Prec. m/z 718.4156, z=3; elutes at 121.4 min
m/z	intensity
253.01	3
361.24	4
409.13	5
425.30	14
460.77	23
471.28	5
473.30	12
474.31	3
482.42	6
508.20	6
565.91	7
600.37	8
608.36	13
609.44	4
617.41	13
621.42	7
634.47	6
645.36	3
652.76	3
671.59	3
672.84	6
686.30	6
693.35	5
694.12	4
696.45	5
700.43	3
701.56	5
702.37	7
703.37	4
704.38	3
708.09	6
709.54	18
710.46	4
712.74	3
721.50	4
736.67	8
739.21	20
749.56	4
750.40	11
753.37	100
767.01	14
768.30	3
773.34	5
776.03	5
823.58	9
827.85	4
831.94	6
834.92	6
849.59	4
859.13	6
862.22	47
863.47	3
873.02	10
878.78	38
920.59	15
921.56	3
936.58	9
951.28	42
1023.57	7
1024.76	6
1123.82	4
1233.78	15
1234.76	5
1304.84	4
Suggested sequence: [TMT6plex]-LQHIQAPLSWELVRPH, very likely, 90%
Mods: a TMT 6/10/11-plex tag on the N-terminus | Formula: C97[13C]4H158N27[15N]O24 | Monoisotopic mass: 2152.2108 Da | Backbone bonds with an ion: 12 of 15 | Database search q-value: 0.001 | From protein: Thiol S-methyltransferase TMT1A (TMT1A, Q9H8H3) | Protein's organism: Homo sapiens | Measured neutral mass: 2152.225 Da
What each peak is: {"b4 2+": 361.24, "b5 2+": 425.30, "b6 2+": 460.77, "b2": 471.28, "b8 2+": 565.91, "b9-H2O 2+": 600.37, "b3": 608.36, "y10 2+": 617.41, "y5": 621.42, "b10 2+": 702.37, "b4": 721.50, "y6": 750.40, "b11 2+": 767.01, "b12 2+": 823.58, "b5": 849.59, "b13 2+": 873.02, "b6": 920.59, "b6 isotope": 921.56, "y7": 936.58, "b14 2+": 951.28, "y8": 1023.57, "y8 isotope": 1024.76, "y10": 1233.78, "y10 isotope": 1234.76, "y11": 1304.84}

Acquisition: Organism: Homo sapiens. The digest was prepared with trypsin. Fragmentation by CID; spectra measured on Orbitrap Fusion. Fragments were measured at unit resolution, so match them within 0.5 m/z.